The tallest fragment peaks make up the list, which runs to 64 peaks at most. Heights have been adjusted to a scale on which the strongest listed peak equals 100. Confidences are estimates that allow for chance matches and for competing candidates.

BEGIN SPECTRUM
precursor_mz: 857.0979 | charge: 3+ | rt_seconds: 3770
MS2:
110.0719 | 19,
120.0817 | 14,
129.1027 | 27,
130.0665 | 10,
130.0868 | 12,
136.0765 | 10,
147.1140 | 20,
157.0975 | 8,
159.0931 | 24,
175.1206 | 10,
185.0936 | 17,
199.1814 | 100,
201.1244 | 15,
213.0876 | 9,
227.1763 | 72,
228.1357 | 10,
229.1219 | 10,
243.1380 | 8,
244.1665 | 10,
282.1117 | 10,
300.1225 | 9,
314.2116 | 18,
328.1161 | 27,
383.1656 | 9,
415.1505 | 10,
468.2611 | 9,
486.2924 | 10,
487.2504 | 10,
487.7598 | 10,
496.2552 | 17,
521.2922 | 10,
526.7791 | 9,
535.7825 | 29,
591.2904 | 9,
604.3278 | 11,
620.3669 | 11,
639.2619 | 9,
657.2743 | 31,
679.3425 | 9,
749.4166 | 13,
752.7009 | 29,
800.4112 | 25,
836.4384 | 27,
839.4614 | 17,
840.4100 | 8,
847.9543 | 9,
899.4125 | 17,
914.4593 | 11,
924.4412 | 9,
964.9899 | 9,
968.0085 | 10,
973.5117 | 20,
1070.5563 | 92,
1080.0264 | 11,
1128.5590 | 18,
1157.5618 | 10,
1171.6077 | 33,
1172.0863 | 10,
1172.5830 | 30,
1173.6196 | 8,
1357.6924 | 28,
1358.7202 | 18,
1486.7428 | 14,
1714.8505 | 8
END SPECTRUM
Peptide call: LLSPDDTLDLEWTPHSEVSSSLK (firm)
PTMs: none | Chemical formula: C113H177N27O41 | Mass error: +4.8 ppm | Explained intensity: 75% | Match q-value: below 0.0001 | Taxon: Saccharomyces cerevisiae | Observed mass: 2568.272 Da | Order not shown by the fragments: S19-L22
Identified fragments: 110.0719 immonium H, 129.1027 y1-H2O, 130.0868 y1-NH3, 147.1140 y1, 157.0975 int(SP-CO), 159.0931 immonium W, 185.0936 int(SP), 199.1814 a2, 201.1244 int(LS), 213.0876 int(PD), 227.1763 b2, 229.1219 int(LD), 243.1380 int(LE), 282.1117 int(SPD-H2O), 300.1225 int(SPD), 314.2116 b3, 328.1161 int(PDD), 415.1505 int(SPDD), 487.2504 y9++, 521.2922 y5, 526.7791 y10-H2O++, 535.7825 y10++, 620.3669 y6, 657.2743 int(PDDTLD), 679.3425 y12++, 749.4166 y7, 752.7009 y20+++, 800.4112 y14++, 836.4384 y8, 914.4593 y16++, 964.9899 y17++, 973.5117 y9, 1070.5563 y10, 1080.0264 y19++, 1128.5590 y20++, 1171.6077 y11, 1172.0863 y21++, 1357.6924 y12, 1486.7428 y13, 1714.8505 y15

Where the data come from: Material from Saccharomyces cerevisiae was analysed. Experimental condition: material: mitochondria; genotype: wild type; method: Orbitrap Exploris 480, DDA positive mode. Protease used: trypsin. Spectra were acquired by HCD fragmentation.